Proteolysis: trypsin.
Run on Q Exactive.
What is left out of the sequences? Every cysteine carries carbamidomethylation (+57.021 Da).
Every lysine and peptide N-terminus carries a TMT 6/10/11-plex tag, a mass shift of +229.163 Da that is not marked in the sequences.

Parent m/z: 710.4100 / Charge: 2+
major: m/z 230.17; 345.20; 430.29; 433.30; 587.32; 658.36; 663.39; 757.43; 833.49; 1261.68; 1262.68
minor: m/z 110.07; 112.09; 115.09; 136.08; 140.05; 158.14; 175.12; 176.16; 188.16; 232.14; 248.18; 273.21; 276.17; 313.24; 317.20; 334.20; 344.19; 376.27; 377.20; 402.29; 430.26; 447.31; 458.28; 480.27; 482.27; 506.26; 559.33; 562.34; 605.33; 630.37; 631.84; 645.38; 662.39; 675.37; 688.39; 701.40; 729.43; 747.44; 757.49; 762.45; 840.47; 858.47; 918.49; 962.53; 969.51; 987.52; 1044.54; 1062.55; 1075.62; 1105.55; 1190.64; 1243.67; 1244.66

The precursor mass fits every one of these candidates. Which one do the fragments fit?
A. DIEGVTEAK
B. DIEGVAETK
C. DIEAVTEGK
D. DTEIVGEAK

C, namely DIEAVTEGK. The number of matched b and y ions is 9 for A, 8 for B, 16 for C and 5 for D.

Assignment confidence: very strong, 99%
Fragment matches:
intact tag 230.17
a1 317.20
b1 345.20
y1 376.27
a2 430.29
y2 433.30
b2 458.28
a3 559.33
y3 562.34
b3 587.32
a4 630.37
y4-H2O 645.38
b4 658.36
y4 663.39
parent-H2O++ 701.40
a5 729.43
b5 757.43
y5 762.45
y6 833.49
b6-H2O 840.47
b6 858.47
y7 962.53
b7-H2O 969.51
b7 987.52
b8 1044.54
y8 1075.62